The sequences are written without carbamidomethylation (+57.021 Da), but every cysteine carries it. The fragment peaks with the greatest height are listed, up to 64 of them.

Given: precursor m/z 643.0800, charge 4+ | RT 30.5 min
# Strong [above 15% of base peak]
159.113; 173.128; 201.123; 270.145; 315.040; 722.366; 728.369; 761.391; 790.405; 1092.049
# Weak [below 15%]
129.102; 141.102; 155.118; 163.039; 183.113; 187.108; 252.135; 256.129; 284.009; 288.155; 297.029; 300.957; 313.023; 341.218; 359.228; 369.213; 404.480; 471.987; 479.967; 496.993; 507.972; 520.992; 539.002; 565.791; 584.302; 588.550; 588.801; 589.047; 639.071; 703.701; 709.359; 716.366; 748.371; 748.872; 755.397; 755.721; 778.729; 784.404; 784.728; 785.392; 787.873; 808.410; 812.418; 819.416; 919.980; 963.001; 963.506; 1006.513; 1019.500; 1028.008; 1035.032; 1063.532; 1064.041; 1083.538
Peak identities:
y10++ 565.791
y13++ +YTT 748.371
y14++ +K 812.418
y17++ +STI 963.001
y18++ +S 1006.513
y19++ +G 1035.032
y20++ +G 1063.532
y20+++ 709.359
y21++ +G 1092.049
y21+++ 728.369
y22+++ +V 761.391
y23+++ +S 790.405
y24+++ +S 819.416
b2+ +LS 201.123
b3+ +S 288.155
b24+++ 808.410
y1-H2O+ 129.102
y21-NH3++ 1083.538
b2-H2O+ 183.113
b3-H2O+ 270.145
b4-H2O+ 369.213
a2+ 173.128
int SV-CO 159.113
int SV 187.108
y13++ isotope 748.872
y20++ isotope 1064.041
Best match: LSSVGGGSSTIKYTTTSSSSRKSYK
P(correct): 99%
Matched intensity: 67%
Bonds covered: 12 of 24
Observed mass: 2568.291 Da
Order taken from the database: S9-I11, Y13-T15, T16-Y24

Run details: The sample originates from Homo sapiens. Fragment ions were generated by HCD.